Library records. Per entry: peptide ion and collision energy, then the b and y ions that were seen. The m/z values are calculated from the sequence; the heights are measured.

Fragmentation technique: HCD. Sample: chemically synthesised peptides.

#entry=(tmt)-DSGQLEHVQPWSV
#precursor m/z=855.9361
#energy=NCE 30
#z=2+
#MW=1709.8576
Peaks
205.118 2 <y2>
345.197 6 <b1>
391.198 10 <y3>
432.229 2 <b2>
488.250 50 <y4>
489.251 10 <b3>
498.751 99 <b7(2+)>
547.785 3 <y9(2+)>
548.285 43 <b8(2+)>
611.814 3 <y10(2+)>
612.315 100 <b9(2+)>
616.309 8 <y5>
617.309 13 <b4>
660.841 8 <b10(2+)>
730.393 12 <b5>
753.881 9 <b11(2+)>
797.397 7 <b12(2+)>
852.436 3 <y7>
859.436 41 <b6>
996.495 27 <b7>
1094.563 1 <y9>
1095.563 20 <b8>
1222.621 1 <y10>
1223.622 33 <b9>

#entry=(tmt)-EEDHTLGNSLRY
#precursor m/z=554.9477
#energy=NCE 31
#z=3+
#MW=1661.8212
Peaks
182.081 2 <y1>
338.182 1 <y2>
359.213 2 <b1>
370.674 50 <b4(2+)>
421.198 41 <b5(2+)>
451.266 2 <y3>
477.740 4 <b6(2+)>
488.255 10 <b2>
506.251 5 <b7(2+)>
530.780 2 <y9(2+)>
538.298 7 <y4>
563.272 3 <b8(2+)>
588.294 2 <y10(2+)>
603.282 75 <b3>
606.788 3 <b9(2+)>
652.341 15 <y5>
709.363 100 <y6>
740.341 17 <b4>
822.447 76 <y7>
841.389 2 <b5>
923.495 37 <y8>

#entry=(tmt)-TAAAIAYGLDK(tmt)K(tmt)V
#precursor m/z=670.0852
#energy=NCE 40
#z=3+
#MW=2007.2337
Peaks
331.218 33 <b1>
402.255 36 <b2>
416.805 85 <y3(2+)>
473.292 57 <b3>
475.344 19 <y2>
544.329 100 <b4>
559.371 12 <y6(2+)>
640.903 24 <y7(2+)>
657.413 57 <b5>
676.421 18 <y8(2+)>
728.450 46 <b6>
767.456 13 <b11(2+)>
768.482 10 <y10(2+)>
804.000 15 <y11(2+)>
832.602 14 <y3>
891.514 14 <b7>
947.629 9 <y4>
1176.646 15 <b10>
1280.798 10 <y7>
1351.835 13 <y8>

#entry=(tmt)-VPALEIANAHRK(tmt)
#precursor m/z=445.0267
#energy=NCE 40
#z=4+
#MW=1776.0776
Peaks
266.692 2 <y2(2+)>
329.239 90 <b1>
335.222 4 <y3(2+)>
370.740 6 <y4(2+)>
376.276 17 <y1>
426.291 14 <b2>
427.762 17 <y5(2+)>
463.280 66 <y6(2+)>
497.328 100 <b3>
519.822 53 <y7(2+)>
532.377 1 <y2>
584.343 43 <y8(2+)>
610.413 22 <b4>
640.885 4 <y9(2+)>
739.455 13 <b5>
740.473 5 <y4>
854.516 1 <y5>
925.553 1 <y6>

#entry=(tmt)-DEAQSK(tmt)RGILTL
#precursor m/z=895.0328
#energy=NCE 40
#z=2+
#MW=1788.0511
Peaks
233.150 11 <y2>
345.197 100 <b1>
474.240 62 <b2>
515.353 5 <y7(2+)>
545.277 31 <b3>
637.367 17 <b7(2+)>
658.417 13 <y10(2+)>
665.878 15 <b8(2+)>
672.440 18 <y6>
673.335 40 <b4>
722.420 19 <b9(2+)>
722.938 42 <y11(2+)>
760.367 16 <b5>
778.962 16 <b10(2+)>
829.486 8 <b11(2+)>
1029.698 8 <y7>
1116.730 7 <y8>
1273.726 6 <b7>
1315.826 13 <y10>
1444.869 24 <y11>

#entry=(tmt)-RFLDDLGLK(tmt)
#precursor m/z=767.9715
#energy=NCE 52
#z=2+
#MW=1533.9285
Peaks
376.276 59 <y1>
381.229 5 <b4(2+)>
386.271 100 <b1>
438.742 7 <b5(2+)>
533.340 15 <b2>
546.381 15 <y3>
646.424 19 <b3>
659.465 10 <y4>
761.451 46 <b4>
876.478 27 <b5>

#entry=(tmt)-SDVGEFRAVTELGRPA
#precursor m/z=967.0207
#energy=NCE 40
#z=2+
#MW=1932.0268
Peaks
187.108 76 <y2>
317.202 15 <b1>
343.209 7 <y3>
400.230 9 <y4>
432.229 100 <b2>
457.259 4 <y9(2+)>
513.314 36 <y5>
531.298 14 <b3>
546.288 4 <b8(2+)>
588.319 16 <b4>
608.844 21 <y11(2+)>
642.357 7 <y6>
701.875 6 <y13(2+)>
710.867 14 <b11(2+)>
717.362 45 <b5>
743.405 14 <y7>
751.410 42 <y14(2+)>
767.409 5 <b12(2+)>
795.920 8 <b13(2+)>
808.923 4 <y15(2+)>
842.473 17 <y8>
864.430 14 <b6>
873.970 4 <b14(2+)>
913.510 20 <y9>
922.497 4 <b15(2+)>
1020.531 6 <b7>
1216.680 3 <y11>
1420.727 4 <b11>

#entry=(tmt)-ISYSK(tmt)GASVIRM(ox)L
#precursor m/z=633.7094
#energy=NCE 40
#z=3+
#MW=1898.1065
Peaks
132.102 8 <y1>
279.137 4 <y2>
343.254 54 <b1>
430.286 27 <b2>
519.323 19 <b5(2+)>
547.834 19 <b6(2+)>
583.353 31 <b7(2+)>
593.350 15 <b3>
626.869 100 <b8(2+)>
653.889 4 <y10(2+)>
676.403 73 <b9(2+)>
680.382 8 <b4>
732.945 50 <b10(2+)>
734.423 4 <y6>
778.937 4 <y12(2+)>
805.460 8 <y7>
862.482 4 <y8>

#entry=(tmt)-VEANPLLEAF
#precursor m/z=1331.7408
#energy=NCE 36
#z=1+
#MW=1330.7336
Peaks
166.086 3 <y1>
237.123 2 <y2>
329.239 29 <b1>
458.281 61 <b2>
529.318 44 <b3>
643.361 100 <b4>
740.414 34 <b5>
853.498 34 <b6>
966.582 11 <b7>
1095.625 8 <b8>
1166.662 2 <b9>

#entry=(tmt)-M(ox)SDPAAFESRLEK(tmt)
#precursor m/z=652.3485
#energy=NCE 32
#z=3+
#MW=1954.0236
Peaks
376.276 7 <y1>
431.271 33 <y5(2+)>
505.318 7 <y2>
579.265 17 <b3>
618.402 7 <y3>
688.890 100 <y10(2+)>
746.404 10 <y11(2+)>
789.920 10 <y12(2+)>
818.392 3 <b6>
1094.503 3 <b8>

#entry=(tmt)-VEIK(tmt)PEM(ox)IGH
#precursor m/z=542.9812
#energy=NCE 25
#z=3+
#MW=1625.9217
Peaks
156.077 71 <y1>
213.098 33 <y2>
326.182 7 <y3>
329.239 2 <b1>
458.281 4 <b2>
464.815 45 <b4(2+)>
473.218 3 <y4>
528.789 1 <y7(2+)>
571.365 1 <b3>
577.863 17 <b6(2+)>
585.331 3 <y8(2+)>
651.381 29 <b7(2+)>
707.923 35 <b8(2+)>
736.433 100 <b9(2+)>

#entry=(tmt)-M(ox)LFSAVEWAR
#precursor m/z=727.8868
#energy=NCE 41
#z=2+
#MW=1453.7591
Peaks
175.119 100 <y1>
246.156 17 <y2>
377.206 14 <b1>
432.235 65 <y3>
490.290 7 <b2>
561.278 9 <y4>
637.358 4 <b3>
724.390 6 <b4>
795.427 14 <b5>
818.416 26 <y7>
894.496 4 <b6>
965.484 32 <y8>
1023.538 7 <b7>
1078.568 35 <y9>